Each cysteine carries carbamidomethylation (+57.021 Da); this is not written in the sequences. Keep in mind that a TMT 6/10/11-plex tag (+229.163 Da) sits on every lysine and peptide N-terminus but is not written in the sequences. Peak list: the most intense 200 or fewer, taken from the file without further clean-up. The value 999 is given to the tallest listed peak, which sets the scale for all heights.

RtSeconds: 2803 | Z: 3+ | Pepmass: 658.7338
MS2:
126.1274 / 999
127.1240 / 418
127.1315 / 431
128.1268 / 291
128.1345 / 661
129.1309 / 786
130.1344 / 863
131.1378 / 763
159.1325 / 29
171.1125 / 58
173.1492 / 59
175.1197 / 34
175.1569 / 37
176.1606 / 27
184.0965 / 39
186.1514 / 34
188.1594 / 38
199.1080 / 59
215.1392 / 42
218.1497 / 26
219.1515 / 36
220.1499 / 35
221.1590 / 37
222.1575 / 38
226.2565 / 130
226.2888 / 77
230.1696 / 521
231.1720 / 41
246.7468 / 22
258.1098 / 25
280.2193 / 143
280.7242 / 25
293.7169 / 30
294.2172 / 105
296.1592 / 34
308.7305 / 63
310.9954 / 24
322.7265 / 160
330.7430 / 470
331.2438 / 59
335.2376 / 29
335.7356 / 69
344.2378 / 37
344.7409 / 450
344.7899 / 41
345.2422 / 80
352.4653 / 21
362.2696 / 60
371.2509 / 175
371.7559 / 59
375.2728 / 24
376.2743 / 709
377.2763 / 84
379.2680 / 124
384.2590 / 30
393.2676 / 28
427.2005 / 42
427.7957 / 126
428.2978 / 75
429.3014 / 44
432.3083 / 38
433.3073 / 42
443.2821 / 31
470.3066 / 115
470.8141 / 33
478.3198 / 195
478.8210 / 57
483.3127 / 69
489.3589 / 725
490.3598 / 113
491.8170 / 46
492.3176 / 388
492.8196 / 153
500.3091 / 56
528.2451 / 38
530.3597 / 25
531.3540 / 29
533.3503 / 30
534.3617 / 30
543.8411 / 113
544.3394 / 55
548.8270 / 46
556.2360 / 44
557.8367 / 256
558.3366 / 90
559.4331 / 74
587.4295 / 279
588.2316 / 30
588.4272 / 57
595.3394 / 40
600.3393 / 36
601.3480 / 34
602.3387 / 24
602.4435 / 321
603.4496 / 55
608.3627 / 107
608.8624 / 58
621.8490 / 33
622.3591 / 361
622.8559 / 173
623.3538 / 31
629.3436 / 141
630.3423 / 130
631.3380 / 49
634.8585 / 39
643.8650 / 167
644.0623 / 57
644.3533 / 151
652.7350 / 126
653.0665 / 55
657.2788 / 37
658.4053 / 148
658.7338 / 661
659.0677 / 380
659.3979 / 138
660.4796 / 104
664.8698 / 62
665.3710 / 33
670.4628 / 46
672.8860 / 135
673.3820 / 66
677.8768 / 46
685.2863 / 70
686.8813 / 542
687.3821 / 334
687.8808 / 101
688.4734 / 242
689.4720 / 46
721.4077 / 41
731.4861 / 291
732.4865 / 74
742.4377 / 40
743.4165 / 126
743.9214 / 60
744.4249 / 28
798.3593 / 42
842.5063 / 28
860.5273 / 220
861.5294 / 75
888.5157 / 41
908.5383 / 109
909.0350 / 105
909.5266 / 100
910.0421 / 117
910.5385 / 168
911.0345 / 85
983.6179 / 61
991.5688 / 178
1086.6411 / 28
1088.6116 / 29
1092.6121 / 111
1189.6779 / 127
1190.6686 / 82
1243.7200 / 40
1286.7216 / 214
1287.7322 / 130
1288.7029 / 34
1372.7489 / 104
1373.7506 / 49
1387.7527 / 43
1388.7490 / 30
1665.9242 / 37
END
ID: KTPPTMEEILK, 0.99
PTMs: only the fixed ones; Chemical formula: C81[13C]12H159N16[15N]3O24S; Theoretical neutral mass: 1973.1840 Da; Explained intensity: 73%; Organism: Homo sapiens; Order taken from the database: none
Peaks accounted for: 376.2743 (y1), 489.3589 (y2), 602.4435 (y3), 731.4861 (y4), 860.5273 (y5), 991.5688 (y6), 1092.6121 (y7), 1189.6779 (y8), 595.3394 (y8(2+)), 1286.7216 (y9), 643.8650 (y9(2+)), 1387.7527 (y10), 587.4295 (b1), 294.2172 (b1(2+)), 688.4734 (b2), 344.7409 (b2(2+)), 393.2676 (b3(2+)), 983.6179 (b5), 492.3176 (b5(2+)), 557.8367 (b6(2+)), 1243.7200 (b7), 622.3591 (b7(2+)), 1372.7489 (b8), 686.8813 (b8(2+)), 743.4165 (b9(2+)), 634.8585 (y9-H2O(2+)), 670.4628 (b2-H2O), 335.7356 (b2-H2O(2+)), 384.2590 (b3-H2O(2+)), 483.3127 (b5-H2O(2+)), 548.8270 (b6-H2O(2+)), 677.8768 (b8-H2O(2+)), 559.4331 (a1), 660.4796 (a2), 652.7350 (prec-H2O(3+)), 658.7338 (prec(3+)), 171.1125 (int. TP-CO), 199.1080 (int. TP), 296.1592 (int. TPP), 427.2005 (int. PPTM), 588.2316 (int. PTMEE), 685.2863 (int. PPTMEE), 230.1696 (whole tag), 126.1274 (tag reporter), 127.1240 (tag reporter), 127.1315 (tag reporter), 128.1268 (tag reporter), 128.1345 (tag reporter), 129.1309 (tag reporter), 130.1344 (tag reporter), 131.1378 (tag reporter), 231.1720 (whole tag M+1), 345.2422 (b2(2+) M+1), 377.2763 (y1 M+1), 490.3598 (y2 M+1), 492.8196 (b5(2+) M+1), 558.3366 (b6(2+) M+1), 588.4272 (b1 M+1), 603.4496 (y3 M+1), 622.8559 (b7(2+) M+1), 623.3538 (b7(2+) M+2), 653.0665 (prec-H2O(3+) M+1), 659.0677 (prec(3+) M+1), 659.3979 (prec(3+) M+2), 687.3821 (b8(2+) M+1), 687.8808 (b8(2+) M+2), 689.4720 (b2 M+1), 732.4865 (y4 M+1), 743.9214 (b9(2+) M+1), 744.4249 (b9(2+) M+2), 861.5294 (y5 M+1), 1287.7322 (y9 M+1), 1373.7506 (b8 M+1), 1388.7490 (y10 M+1)

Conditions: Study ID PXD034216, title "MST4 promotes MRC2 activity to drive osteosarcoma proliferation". The sample originates from Homo sapiens. Conditions of this sample: strain: SaOS-2; material: osteosarcoma cells; tmt mix: MST4 overexpression and empty vector control, three replicates each. The digestion used trypsin. MS instrument: Orbitrap Fusion | fragmentation: HCD.